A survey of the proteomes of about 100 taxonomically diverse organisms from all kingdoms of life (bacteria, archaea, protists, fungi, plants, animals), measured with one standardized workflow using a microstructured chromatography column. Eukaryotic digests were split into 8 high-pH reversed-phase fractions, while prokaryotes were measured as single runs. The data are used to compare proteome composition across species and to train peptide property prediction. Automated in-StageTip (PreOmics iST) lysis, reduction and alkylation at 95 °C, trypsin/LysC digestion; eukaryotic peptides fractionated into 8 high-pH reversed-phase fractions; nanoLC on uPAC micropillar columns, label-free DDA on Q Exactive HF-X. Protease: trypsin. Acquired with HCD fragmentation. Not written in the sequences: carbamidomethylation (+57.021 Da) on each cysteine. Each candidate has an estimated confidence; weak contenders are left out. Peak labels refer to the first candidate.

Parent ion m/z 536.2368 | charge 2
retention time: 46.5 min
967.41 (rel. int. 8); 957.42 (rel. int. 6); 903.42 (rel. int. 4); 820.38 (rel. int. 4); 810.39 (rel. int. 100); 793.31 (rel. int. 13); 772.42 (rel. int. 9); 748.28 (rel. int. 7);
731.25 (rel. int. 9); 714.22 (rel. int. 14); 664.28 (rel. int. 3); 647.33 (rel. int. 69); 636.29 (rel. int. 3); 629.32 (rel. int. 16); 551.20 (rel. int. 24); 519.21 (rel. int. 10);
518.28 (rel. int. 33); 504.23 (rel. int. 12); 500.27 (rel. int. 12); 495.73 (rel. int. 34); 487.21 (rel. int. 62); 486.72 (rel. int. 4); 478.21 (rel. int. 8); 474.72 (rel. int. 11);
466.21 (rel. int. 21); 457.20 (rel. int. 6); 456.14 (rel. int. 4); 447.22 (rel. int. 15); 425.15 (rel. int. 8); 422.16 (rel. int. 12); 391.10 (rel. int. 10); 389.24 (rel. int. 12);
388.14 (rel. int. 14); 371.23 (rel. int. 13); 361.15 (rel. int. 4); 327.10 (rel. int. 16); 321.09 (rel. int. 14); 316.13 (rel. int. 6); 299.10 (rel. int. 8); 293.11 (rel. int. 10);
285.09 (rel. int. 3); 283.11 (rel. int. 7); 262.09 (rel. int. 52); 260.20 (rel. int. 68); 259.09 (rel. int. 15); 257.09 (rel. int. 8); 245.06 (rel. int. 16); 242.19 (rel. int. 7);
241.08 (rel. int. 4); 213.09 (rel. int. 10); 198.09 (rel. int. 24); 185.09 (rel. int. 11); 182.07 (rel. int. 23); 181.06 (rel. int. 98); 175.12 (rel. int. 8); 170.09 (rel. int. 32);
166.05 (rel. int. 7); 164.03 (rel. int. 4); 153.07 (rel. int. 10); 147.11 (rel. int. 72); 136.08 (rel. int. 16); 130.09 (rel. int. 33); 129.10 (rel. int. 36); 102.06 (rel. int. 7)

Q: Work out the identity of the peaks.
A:
147.11  y1+ +K
260.20  y2+ +I
389.24  y3+ +E
518.28  y4+ +E
647.33  y5+ +E
810.39  y6+ +Y
957.42  y7+ +M(ox)
262.09  b2+ +NM(ox)
425.15  b3+ +Y
129.10  y1-H2O+
130.09  y1-NH3+
242.19  y2-H2O+
371.23  y3-H2O+
500.27  y4-H2O+
629.32  y5-H2O+
198.09  b2-CH4SO+
245.06  b2-NH3+
361.15  b3-CH4SO+
748.28  b6-CH4SO+
241.08  internal EE-H2O
259.09  internal EE
293.11  internal YE
388.14  internal EEE
422.16  internal YEE
551.20  internal YEEE
102.06  immonium E
136.08  immonium Y

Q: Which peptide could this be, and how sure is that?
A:
- NM(ox)YEEEIK | near certain